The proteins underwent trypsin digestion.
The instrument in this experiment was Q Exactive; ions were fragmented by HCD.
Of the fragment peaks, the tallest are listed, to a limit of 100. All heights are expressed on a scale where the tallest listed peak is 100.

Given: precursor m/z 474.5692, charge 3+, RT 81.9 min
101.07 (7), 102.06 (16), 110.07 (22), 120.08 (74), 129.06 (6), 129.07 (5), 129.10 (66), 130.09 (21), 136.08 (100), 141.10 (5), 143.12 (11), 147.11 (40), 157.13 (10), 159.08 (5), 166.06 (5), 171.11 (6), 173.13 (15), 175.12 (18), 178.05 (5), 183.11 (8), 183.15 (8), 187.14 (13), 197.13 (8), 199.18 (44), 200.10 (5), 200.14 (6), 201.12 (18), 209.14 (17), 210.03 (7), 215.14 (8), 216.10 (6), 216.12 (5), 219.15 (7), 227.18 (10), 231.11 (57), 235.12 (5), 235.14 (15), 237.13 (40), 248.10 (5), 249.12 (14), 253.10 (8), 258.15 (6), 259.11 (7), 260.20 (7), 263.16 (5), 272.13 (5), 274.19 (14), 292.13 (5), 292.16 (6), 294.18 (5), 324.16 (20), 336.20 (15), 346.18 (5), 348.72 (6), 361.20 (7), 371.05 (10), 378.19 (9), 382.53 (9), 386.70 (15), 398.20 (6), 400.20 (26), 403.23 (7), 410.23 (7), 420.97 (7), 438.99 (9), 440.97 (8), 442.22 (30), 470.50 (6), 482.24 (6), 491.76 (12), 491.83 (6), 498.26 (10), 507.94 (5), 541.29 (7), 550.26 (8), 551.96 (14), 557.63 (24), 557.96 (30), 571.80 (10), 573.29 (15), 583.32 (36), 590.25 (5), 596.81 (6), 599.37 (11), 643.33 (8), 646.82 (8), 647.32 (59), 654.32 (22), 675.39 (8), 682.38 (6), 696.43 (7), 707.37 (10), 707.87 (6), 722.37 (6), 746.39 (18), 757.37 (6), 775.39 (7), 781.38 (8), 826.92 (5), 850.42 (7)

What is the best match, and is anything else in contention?
EFYVHVPM[+15.9949]EVR
Confidence in the match: very high, 99%

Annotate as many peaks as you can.
mz,ion
175.12,y1
274.19,y2
403.23,y3
550.26,y4
647.32,y5
324.16,y5^2
746.39,y6
442.22,y7^2
491.76,y8^2
573.29,y9^2
382.53,y9^3
646.82,y10^2
775.39,b6
583.32,y5-64
292.16,y5-64^2
410.23,y7-64^2
541.29,y9-64^2
259.11,b2-18
757.37,b6-18
102.06,a1
249.12,a2
336.20,int(VHV)
400.20,int(YVH)
110.07,imm H
120.08,imm F
136.08,imm Y